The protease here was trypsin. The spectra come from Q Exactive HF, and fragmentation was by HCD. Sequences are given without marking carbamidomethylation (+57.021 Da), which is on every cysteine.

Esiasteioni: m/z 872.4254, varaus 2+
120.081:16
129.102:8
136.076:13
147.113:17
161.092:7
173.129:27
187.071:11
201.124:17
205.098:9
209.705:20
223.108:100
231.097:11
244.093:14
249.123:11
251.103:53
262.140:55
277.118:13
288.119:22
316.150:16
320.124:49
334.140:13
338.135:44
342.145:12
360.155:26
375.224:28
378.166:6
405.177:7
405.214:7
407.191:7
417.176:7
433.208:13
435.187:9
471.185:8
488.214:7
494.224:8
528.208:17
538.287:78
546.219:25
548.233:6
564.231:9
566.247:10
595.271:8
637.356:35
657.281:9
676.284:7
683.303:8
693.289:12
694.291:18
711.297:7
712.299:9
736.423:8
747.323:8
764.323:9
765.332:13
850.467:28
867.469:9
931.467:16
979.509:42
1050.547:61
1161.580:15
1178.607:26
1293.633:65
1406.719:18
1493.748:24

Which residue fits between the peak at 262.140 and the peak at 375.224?
Subtraction gives 113.084, which matches the residue mass of leucine or isoleucine (L/I) (113.084).

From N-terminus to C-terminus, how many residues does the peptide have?
15 residues.

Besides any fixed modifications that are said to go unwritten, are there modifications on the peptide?
No modifications to list.

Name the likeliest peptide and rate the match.
SYSLDQAENVVYIDK [almost certain]

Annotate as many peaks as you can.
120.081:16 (?)
129.102:8 (y1-H2O)
136.076:13 (immonium Y)
147.113:17 (y1)
161.092:7 (?)
173.129:27 (int. SL-CO)
187.071:11 (?)
201.124:17 (int. SL)
205.098:9 (?)
209.705:20 (?)
223.108:100 (a2)
231.097:11 (?)
244.093:14 (int. DQ)
249.123:11 (?)
251.103:53 (b2)
262.140:55 (y2)
277.118:13 (?)
288.119:22 (?)
316.150:16 (int. SLD)
320.124:49 (b3-H2O)
334.140:13 (?)
338.135:44 (b3)
342.145:12 (?)
360.155:26 (?)
375.224:28 (y3)
378.166:6 (?)
405.177:7 (?)
405.214:7 (?)
407.191:7 (?)
417.176:7 (?)
433.208:13 (b4-H2O)
435.187:9 (?)
471.185:8 (?)
488.214:7 (?)
494.224:8 (?)
528.208:17 (?)
538.287:78 (y4)
546.219:25 (?)
548.233:6 (b5-H2O)
564.231:9 (?)
566.247:10 (b5)
595.271:8 (?)
637.356:35 (y5)
657.281:9 (?)
676.284:7 (?)
683.303:8 (?)
693.289:12 (?)
694.291:18 (?)
711.297:7 (?)
712.299:9 (?)
736.423:8 (y6)
747.323:8 (b7-H2O)
764.323:9 (?)
765.332:13 (?)
850.467:28 (y7)
867.469:9 (?)
931.467:16 (?)
979.509:42 (y8)
1050.547:61 (y9)
1161.580:15 (y10-NH3)
1178.607:26 (y10)
1293.633:65 (y11)
1406.719:18 (y12)
1493.748:24 (y13)